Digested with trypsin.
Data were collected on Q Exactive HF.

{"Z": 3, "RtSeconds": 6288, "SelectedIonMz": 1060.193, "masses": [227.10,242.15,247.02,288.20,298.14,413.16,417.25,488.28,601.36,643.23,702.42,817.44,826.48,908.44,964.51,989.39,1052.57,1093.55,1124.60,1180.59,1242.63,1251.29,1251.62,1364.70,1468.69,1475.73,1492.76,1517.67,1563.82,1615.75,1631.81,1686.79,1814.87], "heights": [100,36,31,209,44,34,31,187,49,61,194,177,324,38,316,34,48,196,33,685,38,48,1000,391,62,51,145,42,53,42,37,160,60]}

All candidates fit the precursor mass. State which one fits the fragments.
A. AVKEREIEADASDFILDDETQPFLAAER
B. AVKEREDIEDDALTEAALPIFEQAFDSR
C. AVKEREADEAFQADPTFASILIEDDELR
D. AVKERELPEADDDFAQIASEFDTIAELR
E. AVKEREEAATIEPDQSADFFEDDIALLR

D, sequence AVKERELPEADDDFAQIASEFDTIAELR. Ion types: b and y; matched: 1 for A, 1 for B, 2 for C, 19 for D and 1 for E.

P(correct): 99%
Ion assignments:
227.10: PE internal
242.15: QI internal
288.20: y2
298.14: PEA internal
417.25: y3
488.28: y4
601.36: y5
702.42: y6
817.44: y7
826.48: b7
964.51: y8
1052.57: b9
1093.55: y9
1180.59: y10
1251.62: y11
1364.70: y12
1468.69: b13
1475.73: y13-NH3
1492.76: y13
1563.82: y14
1615.75: b14
1686.79: b15
1814.87: b16